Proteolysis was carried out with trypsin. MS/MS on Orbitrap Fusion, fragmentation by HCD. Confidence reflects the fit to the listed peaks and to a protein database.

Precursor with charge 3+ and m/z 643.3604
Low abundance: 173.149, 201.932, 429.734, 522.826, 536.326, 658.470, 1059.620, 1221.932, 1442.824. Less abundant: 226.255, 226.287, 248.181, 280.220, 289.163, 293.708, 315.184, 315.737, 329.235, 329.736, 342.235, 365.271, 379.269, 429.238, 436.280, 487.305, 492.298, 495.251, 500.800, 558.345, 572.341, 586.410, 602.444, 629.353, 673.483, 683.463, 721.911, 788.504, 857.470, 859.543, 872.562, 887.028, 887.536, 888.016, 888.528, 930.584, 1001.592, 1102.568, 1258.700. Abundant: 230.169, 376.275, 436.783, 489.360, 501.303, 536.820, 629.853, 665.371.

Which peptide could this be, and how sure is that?
1. [+229.1629]-VYHLDC[+57.0215]LDPPLK[+229.1629] (prob. 99%)

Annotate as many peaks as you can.
ion	m/z
y2	489.360
y1	376.275
tag ion	230.169
b3	629.353
y4	683.463
b5²⁺	429.238
y3	586.410
b2	492.298
y4²⁺	342.235
b1	329.235
b3²⁺	315.184
b5	857.470
y3²⁺	293.708

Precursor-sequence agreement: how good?
m/z calculated: 643.3620. Resulting error: -2.6 ppm.

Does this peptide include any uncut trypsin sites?
No.

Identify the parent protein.
PHD finger protein 21A (PHF21A, Q96BD5), residues 509 to 520.

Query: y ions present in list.
y1, y2, y3 and y4.